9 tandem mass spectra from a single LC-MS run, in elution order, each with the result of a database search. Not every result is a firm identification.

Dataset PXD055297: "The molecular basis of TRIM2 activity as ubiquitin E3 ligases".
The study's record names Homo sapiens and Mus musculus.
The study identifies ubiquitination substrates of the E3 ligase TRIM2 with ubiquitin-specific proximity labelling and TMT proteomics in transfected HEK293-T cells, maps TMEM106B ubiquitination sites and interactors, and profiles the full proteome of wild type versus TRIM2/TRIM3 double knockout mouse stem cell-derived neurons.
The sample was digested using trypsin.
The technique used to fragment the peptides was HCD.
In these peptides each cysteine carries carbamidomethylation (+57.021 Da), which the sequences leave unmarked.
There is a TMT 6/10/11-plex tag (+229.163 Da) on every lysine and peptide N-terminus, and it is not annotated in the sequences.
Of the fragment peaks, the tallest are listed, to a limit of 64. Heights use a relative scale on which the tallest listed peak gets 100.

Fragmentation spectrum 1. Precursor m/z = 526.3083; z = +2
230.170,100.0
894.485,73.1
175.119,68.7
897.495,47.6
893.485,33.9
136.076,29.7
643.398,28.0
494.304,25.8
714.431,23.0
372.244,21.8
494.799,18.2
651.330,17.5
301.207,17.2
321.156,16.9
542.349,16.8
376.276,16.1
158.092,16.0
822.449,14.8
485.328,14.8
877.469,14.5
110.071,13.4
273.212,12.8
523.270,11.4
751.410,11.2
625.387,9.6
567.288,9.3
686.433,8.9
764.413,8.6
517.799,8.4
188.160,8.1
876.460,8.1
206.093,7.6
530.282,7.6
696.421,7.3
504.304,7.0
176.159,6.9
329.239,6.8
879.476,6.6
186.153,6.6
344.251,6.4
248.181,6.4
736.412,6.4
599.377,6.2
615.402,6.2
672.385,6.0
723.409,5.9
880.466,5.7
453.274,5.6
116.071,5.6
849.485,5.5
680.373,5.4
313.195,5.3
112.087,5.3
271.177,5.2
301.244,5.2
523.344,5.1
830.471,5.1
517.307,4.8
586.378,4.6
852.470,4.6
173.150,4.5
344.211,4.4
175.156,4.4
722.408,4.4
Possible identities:
1. AALGTAYR (confidence 99%)
Calculated mass: 1050.6025 Da
Explained intensity: 48%
Cleavages seen: 7 of 7
Ion assignments: cleaved tag 230.170 | y1 175.119 | imm Y 136.076 | b5 643.398 | b6 714.431 | b2 372.244 | b1 301.207 | y2-NH3 321.156 | b4 542.349 | y1-NH3 158.092 | b3 485.328 | a1 273.212 | y7 751.410 | b5-H2O 625.387 | y5 567.288 | parent-NH3++ 517.799 | b6-H2O 696.421 | a2 344.251 | a5 615.402 | y6 680.373 | imm R-NH3 112.087 | parent-H2O++ 517.307

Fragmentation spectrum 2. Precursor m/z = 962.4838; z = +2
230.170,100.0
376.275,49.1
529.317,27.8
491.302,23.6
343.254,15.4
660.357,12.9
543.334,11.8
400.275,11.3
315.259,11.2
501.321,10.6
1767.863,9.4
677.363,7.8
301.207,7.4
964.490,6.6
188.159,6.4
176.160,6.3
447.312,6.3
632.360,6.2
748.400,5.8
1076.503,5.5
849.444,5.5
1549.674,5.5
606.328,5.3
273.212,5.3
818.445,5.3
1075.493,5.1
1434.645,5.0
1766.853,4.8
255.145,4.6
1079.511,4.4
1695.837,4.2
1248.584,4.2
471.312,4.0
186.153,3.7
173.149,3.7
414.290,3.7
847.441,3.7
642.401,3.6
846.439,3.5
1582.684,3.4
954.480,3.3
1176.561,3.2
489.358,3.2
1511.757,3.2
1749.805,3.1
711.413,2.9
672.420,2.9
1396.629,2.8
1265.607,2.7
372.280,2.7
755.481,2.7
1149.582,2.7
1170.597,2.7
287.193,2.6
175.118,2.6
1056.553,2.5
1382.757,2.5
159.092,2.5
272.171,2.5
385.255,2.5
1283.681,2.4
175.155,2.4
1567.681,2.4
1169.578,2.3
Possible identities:
1. LGEMWNN[+0.9840]TAADDK (confidence 95%)
Calculated mass: 1922.9450 Da
Explained intensity: 65%
Cleavages seen: 11 of 12
Ion assignments: cleaved tag 230.170 | y1 376.275 | b3 529.317 | y2 491.302 | b1 343.254 | b4 660.357 | b2 400.275 | a1 315.259 | a3 501.321 | y4 677.363 | a4 632.360 | y5 748.400 | b7 isotope 1076.503 | y6 849.444 | y3 606.328 | a5 818.445 | b7 1075.493 | b5 isotope 847.441 | b5 846.439 | b8 1176.561 | a2 372.280 | imm W 159.092

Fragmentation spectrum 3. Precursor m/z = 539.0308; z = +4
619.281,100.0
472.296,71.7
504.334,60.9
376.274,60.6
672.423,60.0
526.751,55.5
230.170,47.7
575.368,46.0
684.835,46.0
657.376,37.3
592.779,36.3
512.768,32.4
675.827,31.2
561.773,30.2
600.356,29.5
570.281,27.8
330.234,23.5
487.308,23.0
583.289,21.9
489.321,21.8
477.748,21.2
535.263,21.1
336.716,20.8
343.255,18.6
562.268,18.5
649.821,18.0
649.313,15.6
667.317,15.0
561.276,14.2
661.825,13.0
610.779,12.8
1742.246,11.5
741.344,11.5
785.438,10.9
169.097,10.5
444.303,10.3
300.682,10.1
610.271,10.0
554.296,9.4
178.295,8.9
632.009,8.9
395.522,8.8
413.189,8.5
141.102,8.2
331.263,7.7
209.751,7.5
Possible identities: unidentified

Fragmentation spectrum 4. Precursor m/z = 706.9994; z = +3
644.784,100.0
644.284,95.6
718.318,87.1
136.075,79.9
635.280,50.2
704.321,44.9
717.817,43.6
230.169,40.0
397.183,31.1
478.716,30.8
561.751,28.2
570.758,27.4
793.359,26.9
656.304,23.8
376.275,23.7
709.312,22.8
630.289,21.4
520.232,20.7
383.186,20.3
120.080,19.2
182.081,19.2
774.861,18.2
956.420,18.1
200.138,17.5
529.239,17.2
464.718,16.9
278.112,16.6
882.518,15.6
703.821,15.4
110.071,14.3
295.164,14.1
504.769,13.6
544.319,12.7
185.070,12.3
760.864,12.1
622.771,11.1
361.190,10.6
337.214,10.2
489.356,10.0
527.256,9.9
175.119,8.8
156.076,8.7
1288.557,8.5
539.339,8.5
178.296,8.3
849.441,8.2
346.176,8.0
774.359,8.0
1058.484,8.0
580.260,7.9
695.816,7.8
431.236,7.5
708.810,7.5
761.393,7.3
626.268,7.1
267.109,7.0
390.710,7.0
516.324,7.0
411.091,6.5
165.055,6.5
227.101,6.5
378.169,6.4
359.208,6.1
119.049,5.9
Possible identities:
1. CHEHYTTEFLYNLY (confidence 99%)
Calculated mass: 2117.9720 Da
Explained intensity: 55%
Cleavages seen: 10 of 13
Ion assignments: b8++ isotope 644.784 | b8++ 644.284 | imm Y 136.075 | b8-H2O++ 635.280 | b9++ 717.817 | cleaved tag 230.169 | b4++ 397.183 | b5++ 478.716 | b7-H2O++ 570.758 | b4 793.359 | b3 656.304 | b6-H2O++ 520.232 | imm F 120.080 | y1 182.081 | b5 956.420 | b6++ 529.239 | int(YN) 278.112 | imm H 110.071 | y2 295.164 | b2 527.256 | b10++ 774.359 | b9-H2O++ 708.810 | int(HE) 267.109

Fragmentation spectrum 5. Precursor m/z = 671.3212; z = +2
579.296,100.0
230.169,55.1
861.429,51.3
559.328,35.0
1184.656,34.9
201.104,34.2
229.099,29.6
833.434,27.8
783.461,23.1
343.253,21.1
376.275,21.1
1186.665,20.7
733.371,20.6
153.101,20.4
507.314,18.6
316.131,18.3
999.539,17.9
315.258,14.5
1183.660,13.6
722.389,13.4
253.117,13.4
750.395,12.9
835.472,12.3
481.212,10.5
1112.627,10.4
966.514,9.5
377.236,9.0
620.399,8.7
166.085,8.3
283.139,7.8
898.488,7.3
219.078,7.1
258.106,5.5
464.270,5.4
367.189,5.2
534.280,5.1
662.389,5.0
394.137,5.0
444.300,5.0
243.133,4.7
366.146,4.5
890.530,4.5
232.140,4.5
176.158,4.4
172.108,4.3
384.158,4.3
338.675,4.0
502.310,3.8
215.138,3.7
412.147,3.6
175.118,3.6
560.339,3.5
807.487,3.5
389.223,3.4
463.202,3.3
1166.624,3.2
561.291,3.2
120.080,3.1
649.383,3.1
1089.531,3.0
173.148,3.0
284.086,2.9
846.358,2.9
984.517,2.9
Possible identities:
1. FSDPGQPMSF (confidence 99%)
Calculated mass: 1340.6274 Da
Explained intensity: 42%
Cleavages seen: 8 of 9
Ion assignments: b3 579.296 | cleaved tag 230.169 | b6 861.429 | a6 833.434 | b5 733.371 | int(PMS) 316.131 | y2 253.117 | y4 481.212 | b1 377.236 | y1 166.085 | int(PGQ) 283.139 | b2 464.270 | y3-H2O 366.146 | y3 384.158 | y4-H2O 463.202 | b3-H2O 561.291 | imm F 120.080 | b8 1089.531

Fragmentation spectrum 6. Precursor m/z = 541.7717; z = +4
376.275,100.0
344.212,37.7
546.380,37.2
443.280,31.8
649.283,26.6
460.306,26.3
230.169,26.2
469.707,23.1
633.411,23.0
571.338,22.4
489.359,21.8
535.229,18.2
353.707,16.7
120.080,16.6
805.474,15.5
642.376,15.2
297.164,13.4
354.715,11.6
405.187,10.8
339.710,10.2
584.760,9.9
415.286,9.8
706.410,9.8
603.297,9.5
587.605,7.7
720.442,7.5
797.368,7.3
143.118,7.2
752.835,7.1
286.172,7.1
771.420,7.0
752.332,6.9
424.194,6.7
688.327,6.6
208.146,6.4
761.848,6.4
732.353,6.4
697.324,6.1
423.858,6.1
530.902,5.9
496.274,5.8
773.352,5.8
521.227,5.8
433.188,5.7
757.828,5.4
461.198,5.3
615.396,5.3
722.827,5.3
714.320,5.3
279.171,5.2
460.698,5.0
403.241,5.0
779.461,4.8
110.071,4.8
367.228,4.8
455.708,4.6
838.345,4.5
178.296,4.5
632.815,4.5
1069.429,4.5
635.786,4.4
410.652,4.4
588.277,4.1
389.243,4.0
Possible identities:
1. NVQAEEMVEFSSGLK + a calcium ion in place of two protons (+37.947 Da) (site open) (confidence 90%)
Ion assignments: y1 376.275 | b1 344.212 | y3 546.380 | b2 443.280 | cleaved tag 230.169 | y4 633.411 | b3 571.338 | y2 489.359 | imm F 120.080 | b4 642.376 | a2 415.286 | y5 720.442 | y12++ 797.368 | b5 771.420 | y10-H2O++ 688.327 | y11++ 761.848 | y10++ 697.324 | y4-H2O 615.396

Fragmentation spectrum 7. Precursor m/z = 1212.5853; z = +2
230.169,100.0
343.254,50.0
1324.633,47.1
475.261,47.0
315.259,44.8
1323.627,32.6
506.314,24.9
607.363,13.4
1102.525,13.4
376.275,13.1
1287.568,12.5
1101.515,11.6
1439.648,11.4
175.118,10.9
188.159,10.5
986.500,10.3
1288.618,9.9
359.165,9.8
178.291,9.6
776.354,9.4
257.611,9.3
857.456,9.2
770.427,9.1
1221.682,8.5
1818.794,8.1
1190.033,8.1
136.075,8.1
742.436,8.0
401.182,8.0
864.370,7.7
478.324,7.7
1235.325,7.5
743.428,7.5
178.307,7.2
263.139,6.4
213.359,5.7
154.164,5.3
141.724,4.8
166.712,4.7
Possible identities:
1. IYTYSEN[+0.9840]GEVYVWDVNSR (confidence 90%)
Calculated mass: 2423.1484 Da
Explained intensity: 73%
Cleavages seen: 9 of 17
Ion assignments: cleaved tag 230.169 | b1 343.254 | y11 isotope 1324.633 | y4 475.261 | a1 315.259 | y11 1323.627 | b2 506.314 | b3 607.363 | b7 isotope 1102.525 | b7 1101.515 | y1 175.118 | b6 986.500 | y3-NH3 359.165 | b5 857.456 | b4 770.427 | imm Y 136.075 | int(VWD) 401.182 | a2 478.324 | int(VY) 263.139

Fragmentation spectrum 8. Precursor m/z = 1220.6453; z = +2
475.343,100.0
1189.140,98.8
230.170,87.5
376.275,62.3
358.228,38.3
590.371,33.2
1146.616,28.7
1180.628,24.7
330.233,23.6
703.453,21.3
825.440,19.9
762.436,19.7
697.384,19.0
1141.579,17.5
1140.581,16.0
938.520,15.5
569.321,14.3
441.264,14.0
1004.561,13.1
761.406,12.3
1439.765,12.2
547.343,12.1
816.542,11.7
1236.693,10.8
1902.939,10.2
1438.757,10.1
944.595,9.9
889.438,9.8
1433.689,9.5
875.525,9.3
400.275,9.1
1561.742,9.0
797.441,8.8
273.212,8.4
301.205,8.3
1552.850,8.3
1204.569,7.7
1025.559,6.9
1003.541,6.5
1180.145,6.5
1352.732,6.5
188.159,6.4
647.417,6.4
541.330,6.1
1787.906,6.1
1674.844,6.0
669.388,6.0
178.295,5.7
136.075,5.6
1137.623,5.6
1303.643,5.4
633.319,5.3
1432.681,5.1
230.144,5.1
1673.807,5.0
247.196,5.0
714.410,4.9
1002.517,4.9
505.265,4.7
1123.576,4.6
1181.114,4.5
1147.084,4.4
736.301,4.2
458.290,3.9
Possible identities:
1. QM[+15.9949]QQQLSDYEQLLDVK (confidence 99%)
Calculated mass: 2439.2721 Da
Explained intensity: 60%
Cleavages seen: 12 of 15
Ion assignments: y2 475.343 | cleaved tag 230.170 | y1 376.275 | b1 358.228 | y3 590.371 | a1 330.233 | y4 703.453 | b5-CH4SO 825.440 | b4-CH4SO 697.384 | b8-CH4SO isotope 1141.579 | b8-CH4SO 1140.581 | b6-CH4SO 938.520 | b3-CH4SO 569.321 | b2-CH4SO 441.264 | y10 isotope 1439.765 | y5 816.542 | y8 1236.693 | y10 1438.757 | y6 944.595 | b5 889.438 | b8 1204.569 | b7-CH4SO 1025.559 | imm Y 136.075 | b9-CH4SO 1303.643 | b3 633.319 | b10-CH4SO 1432.681 | b6 1002.517 | b2 505.265

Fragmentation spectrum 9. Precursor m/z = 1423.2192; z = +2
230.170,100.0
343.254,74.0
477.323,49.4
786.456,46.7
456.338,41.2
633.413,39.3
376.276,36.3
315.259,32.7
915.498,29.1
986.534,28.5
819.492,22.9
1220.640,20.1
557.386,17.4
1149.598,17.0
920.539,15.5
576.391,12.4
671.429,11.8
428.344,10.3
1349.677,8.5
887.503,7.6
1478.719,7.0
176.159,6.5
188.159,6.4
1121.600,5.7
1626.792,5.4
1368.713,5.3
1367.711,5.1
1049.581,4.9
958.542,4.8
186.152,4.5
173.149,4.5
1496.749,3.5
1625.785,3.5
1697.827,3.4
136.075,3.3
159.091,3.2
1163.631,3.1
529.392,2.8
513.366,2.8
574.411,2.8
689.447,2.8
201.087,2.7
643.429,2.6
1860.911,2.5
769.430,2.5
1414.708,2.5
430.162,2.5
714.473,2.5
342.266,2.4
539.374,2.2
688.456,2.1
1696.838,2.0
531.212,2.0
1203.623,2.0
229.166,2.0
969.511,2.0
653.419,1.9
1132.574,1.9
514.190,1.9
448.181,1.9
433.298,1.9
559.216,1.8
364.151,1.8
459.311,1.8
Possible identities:
1. LITNDEAYAEEFGNETWGVTK (confidence 99%)
Calculated mass: 2844.4223 Da
Explained intensity: 92%
Cleavages seen: 20 of 20
Ion assignments: cleaved tag 230.170 | b1 343.254 | y2 477.323 | b5 786.456 | b2 456.338 | y4 633.413 | y1 376.276 | a1 315.259 | b6 915.498 | b7 986.534 | y5 819.492 | b9 1220.640 | b3 557.386 | b8 1149.598 | y6 920.539 | y3 576.391 | b4 671.429 | a2 428.344 | b10 1349.677 | a6 887.503 | b11 1478.719 | a8 1121.600 | b12 isotope 1626.792 | y10 isotope 1368.713 | y10 1367.711 | y7 1049.581 | a7 958.542 | y11 1496.749 | b12 1625.785 | imm Y 136.075 | imm W 159.091 | y8 1163.631 | a3 529.392 | int(EA) 201.087 | b5-NH3 769.430 | parent-NH3++ 1414.708 | b3-H2O 539.374 | y13 1696.838 | b7-NH3 969.511 | b4-H2O 653.419 | b8-NH3 1132.574 | int(EFGN) 448.181 | int(EAY) 364.151 | y2-H2O 459.311